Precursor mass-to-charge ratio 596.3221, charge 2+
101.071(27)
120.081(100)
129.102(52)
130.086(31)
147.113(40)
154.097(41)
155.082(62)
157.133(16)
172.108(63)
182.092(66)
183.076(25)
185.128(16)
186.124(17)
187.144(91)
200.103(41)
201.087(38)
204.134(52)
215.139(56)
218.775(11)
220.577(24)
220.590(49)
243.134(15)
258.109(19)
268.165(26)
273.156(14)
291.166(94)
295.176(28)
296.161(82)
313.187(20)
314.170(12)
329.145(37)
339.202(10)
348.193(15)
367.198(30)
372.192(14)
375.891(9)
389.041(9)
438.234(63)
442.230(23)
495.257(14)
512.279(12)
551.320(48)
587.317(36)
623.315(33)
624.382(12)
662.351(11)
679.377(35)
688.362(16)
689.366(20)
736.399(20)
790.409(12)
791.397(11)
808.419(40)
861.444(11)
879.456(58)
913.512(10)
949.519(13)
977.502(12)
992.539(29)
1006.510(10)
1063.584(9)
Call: QALAEQLFSGK - 99%
Modifications: none; Precursor error: +0.1 ppm; Bond coverage: 10 of 10; Measured neutral mass: 1190.630 Da; Order not shown by the fragments: none
Matched peaks:
  147.113 y1
  204.134 y2
  291.166 y3
  438.234 y4
  551.320 y5
  679.377 y6
  808.419 y7
  879.456 y8
  992.539 y9
  1063.584 y10
  200.103 b2
  313.187 b3
  129.102 y1-H2O
  130.086 y1-NH3
  186.124 y2-H2O
  273.156 y3-H2O
  662.351 y6-NH3
  790.409 y7-H2O
  791.397 y7-NH3
  861.444 y8-H2O
  182.092 b2-H2O
  183.076 b2-NH3
  295.176 b3-H2O
  296.161 b3-NH3
  367.198 b4-NH3
  495.257 b5-H2O
  623.315 b6-H2O
  736.399 b7-H2O
  101.071 a1
  172.108 a2
  587.317 p-H2O++
  157.133 int AL-CO
  185.128 int AL
  201.087 int AE
  258.109 int EQ
  314.170 int LAE
  329.145 int AEQ
  348.193 int LFS
  442.230 int LAEQ
  120.081 immonium F

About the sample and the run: Proteolysis: trypsin. MS2 spectra: HCD, acquired on Q Exactive.